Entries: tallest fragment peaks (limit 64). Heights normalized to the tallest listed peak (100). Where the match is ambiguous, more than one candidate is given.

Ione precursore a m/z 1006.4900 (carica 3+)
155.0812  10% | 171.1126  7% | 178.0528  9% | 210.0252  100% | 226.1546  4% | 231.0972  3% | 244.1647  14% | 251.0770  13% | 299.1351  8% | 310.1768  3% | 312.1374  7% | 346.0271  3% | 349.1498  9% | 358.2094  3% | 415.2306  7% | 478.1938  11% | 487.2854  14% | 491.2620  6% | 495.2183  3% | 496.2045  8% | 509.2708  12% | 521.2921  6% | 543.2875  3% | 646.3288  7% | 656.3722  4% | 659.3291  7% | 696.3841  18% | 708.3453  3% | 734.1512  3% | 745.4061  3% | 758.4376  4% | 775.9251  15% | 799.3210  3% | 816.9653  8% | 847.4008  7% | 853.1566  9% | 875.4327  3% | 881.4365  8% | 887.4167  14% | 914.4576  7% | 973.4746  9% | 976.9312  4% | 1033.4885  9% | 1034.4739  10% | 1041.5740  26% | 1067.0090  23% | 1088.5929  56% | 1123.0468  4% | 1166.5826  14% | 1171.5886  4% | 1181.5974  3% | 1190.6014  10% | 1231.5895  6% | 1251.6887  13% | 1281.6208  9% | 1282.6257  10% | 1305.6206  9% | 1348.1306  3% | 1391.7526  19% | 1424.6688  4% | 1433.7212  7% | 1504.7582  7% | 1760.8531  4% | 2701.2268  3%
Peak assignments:
244.16	y2 +PK
358.21	y3 +N
415.23	y4 +G
543.29	y5 +Q
656.37	y6 +L
914.46	y8 +EE
1190.60	y10 +YI
1305.62	y11 +D
1433.72	y12 +K
1504.76	y13 +A
1760.85	y16 +GQA
973.47	y18^2 +GQ
1123.05	y21^2 +LGE
1166.58	y22^2 +S
1281.62	y24^2 +TE
171.11	b2 +AV
226.15	y2-H2O
1424.67	b15-H2O
Hits: {"AVGPMTESLGEGQGQAAKDYIEELQGNPK": "99%"}
PTMs: none; Molecular formula: C128H205N35O47S; Precursor error: +1.1 ppm; Bond coverage: 16 of 28; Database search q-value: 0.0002; From protein: Apolipoprotein A-II (apoa2, A0A1S3N7Q2); Measured neutral mass: 3016.448 Da; Residues whose order the peaks leave open: A1-V2, G3-M5, T6-E7, L9-E11, G12-Q13, G14-A16, Y20-I21, P28-K29

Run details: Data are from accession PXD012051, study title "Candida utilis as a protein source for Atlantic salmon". This one is from Salmo salar. Plasma diluted to 40 µg protein, in-solution trypsin digestion, ZipTip C18 cleanup; nanoLC on 50 cm Acclaim PepMap C18 coupled to Q Exactive, DDA top-10 HCD, label-free MS1 quantification with MaxQuant. Sample conditions: material: blood plasma. Proteins were digested with trypsin. Which instrument? Q Exactive.